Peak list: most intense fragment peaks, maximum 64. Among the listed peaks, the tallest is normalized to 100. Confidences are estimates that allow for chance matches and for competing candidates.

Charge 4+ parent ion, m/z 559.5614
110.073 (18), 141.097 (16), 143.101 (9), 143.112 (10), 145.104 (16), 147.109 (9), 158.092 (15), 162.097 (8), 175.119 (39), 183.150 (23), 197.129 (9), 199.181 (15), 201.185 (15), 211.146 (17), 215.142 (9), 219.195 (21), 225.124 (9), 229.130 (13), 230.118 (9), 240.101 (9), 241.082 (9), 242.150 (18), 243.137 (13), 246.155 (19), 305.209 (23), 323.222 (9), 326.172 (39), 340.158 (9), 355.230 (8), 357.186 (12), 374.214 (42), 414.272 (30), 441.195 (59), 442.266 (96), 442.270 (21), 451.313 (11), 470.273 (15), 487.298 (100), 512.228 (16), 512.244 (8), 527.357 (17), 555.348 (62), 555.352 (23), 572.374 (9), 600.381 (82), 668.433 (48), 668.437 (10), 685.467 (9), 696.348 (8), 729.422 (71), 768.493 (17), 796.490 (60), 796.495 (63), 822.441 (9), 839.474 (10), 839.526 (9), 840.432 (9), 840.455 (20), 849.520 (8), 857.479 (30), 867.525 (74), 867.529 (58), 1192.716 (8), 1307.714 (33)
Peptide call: [+304.2054]-HLLQAPLDDAQEILQAR
Est. probability: 99%
Modified residues: an iTRAQ 8-plex tag on the N-terminus | Mass error: -7.2 ppm | Explained intensity: 56% | Order taken from the database: P6-D9
Peaks accounted for:
- 110.073: Imm-H
- 158.092: y1-NH3
- 175.119: y1
- 229.130: y2-NH3
- 242.150: internal LQ
- 246.155: y2
- 305.209: whole tag
- 326.172: internal PLD
- 355.230: internal LLQ
- 357.186: y3-NH3
- 374.214: y3
- 414.272: a1
- 441.195: internal PLDD
- 442.270: b1
- 470.273: y4-NH3
- 487.298: y4
- 527.357: a2
- 555.352: b2
- 600.381: y5
- 668.437: b3
- 729.422: y6
- 796.495: b4
- 839.474: y7-H2O
- 840.455: y7-NH3
- 849.520: b5-H2O
- 857.479: y7
- 867.529: b5
- 1307.714: b9

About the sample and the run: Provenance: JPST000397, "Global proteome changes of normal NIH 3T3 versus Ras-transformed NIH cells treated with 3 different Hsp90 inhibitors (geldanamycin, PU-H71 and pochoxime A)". Species of origin: Mus musculus. Cell pellets after 24 h inhibitor or DMSO treatment; tryptic digestion, iTRAQ 8-plex labelling, peptide fractionation, LC-MS/MS on TripleTOF 5600, quantification with ProteinPilot. Experimental condition: material: cultured fibroblast cells; time: 24 h treatment; medium: DMEM with 10% fetal bovine serum; mixed in run: normal NIH-3T3 and Ras-transformed NIH-3T3 cells treated with vehicle (DMSO), geldanamycin, PU-H71 or pochoxime A. Protein cleavage by trypsin. Spectrometer: TripleTOF 5600.